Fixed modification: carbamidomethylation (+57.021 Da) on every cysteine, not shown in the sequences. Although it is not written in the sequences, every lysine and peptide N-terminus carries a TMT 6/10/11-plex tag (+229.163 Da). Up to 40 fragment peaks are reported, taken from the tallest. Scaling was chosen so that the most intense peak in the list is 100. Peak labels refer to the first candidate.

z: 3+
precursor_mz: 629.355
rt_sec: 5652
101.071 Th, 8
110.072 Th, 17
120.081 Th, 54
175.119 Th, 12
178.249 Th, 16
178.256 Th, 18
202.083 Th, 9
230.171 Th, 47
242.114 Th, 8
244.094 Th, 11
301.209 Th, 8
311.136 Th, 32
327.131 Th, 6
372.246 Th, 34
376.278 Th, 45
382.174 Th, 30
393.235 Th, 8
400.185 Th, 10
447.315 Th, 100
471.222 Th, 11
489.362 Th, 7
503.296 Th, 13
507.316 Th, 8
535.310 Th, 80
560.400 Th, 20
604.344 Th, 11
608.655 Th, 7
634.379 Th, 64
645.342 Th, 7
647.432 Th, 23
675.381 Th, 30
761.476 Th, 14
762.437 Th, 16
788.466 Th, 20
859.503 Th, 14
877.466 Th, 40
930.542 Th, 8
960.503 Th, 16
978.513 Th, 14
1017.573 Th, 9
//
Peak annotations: Q immonium (101.071), F immonium (120.081), int NS (202.083), tag ion (230.171), int QD (244.094), b1 (301.209), b2 (372.246), y1 (376.278), y2 (447.315), a3 (507.316), b3 (535.310), y3 (560.400), b4 (634.379), y4 (647.432), y5 (761.476), b5 (762.437), b6 (877.466), b7-18 (960.503), b7 (978.513)
Interpretation: AAYVQDTFNSIAK
Estimated confidence: very strong, 99%
Modifications: only the fixed ones
Molecular formula: C80[13C]8H138N18[15N]2O25
Theoretical neutral mass: 1885.0351 Da
Share of listed intensity explained: 68%
Species: Desulfitobacterium hafniense
Residues whose order the peaks leave open: none

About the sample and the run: Taxonomy: Desulfitobacterium hafniense DCB-2. Conditions of this sample: strain: DCB-2; material: cells; extract: OFF-Gel peptide fraction; fraction: 03. Peptides were generated by digestion with trypsin. Acquired on Orbitrap Fusion Lumos with HCD.